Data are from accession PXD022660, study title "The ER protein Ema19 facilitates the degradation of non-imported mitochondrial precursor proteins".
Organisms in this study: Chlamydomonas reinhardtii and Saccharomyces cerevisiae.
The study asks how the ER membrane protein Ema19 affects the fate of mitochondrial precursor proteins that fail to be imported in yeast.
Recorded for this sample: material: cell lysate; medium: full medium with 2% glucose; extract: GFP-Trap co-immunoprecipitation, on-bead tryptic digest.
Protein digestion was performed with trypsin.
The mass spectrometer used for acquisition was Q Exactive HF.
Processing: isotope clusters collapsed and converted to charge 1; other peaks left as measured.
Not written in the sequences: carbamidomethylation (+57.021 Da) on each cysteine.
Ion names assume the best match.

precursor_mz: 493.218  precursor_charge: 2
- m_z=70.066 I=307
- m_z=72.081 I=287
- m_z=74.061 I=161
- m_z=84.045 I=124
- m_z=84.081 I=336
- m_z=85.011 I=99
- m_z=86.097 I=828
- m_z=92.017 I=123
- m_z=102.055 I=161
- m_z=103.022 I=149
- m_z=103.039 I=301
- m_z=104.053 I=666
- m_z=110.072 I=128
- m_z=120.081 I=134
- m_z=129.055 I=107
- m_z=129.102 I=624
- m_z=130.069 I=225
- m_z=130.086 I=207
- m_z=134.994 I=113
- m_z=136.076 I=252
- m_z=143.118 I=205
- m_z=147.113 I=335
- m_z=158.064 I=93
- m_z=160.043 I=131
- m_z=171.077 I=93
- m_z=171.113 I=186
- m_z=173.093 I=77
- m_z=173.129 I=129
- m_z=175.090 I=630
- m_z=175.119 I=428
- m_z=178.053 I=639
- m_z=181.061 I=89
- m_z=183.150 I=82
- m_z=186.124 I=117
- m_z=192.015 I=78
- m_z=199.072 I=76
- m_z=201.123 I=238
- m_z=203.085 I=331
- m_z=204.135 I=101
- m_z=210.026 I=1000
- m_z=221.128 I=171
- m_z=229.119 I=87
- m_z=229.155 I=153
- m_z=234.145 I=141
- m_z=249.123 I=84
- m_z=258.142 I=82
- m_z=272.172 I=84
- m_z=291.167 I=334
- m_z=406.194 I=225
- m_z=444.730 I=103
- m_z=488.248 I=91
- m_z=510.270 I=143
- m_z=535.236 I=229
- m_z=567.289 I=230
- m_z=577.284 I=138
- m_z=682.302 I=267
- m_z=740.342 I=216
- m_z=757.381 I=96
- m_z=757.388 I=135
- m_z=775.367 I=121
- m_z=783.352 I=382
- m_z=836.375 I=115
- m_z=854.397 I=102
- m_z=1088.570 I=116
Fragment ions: y1 147.113; y2 204.135; y3 291.167; y4 406.194; y5 535.236; y6 682.302; y7 783.352; y8 854.397; b2 203.085; y1-H2O 129.102; y1-NH3 130.086; y2-H2O 186.124; y8-H2O 836.375; a2 175.090; imm. T 74.061; imm. E-H2O 84.045; imm. K-NH3 84.081; imm. E 102.055; imm. M 104.053; imm. F 120.081
Candidate peptides:
* MATFEDSGK - 99%
Explained intensity: 39%
Bonds covered: 8 of 8
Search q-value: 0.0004
Source protein: Nucleolar protein 13 (NOP13, P53883)
Location: 270-278
Measured neutral mass: 984.421 Da
Order not shown by the fragments: none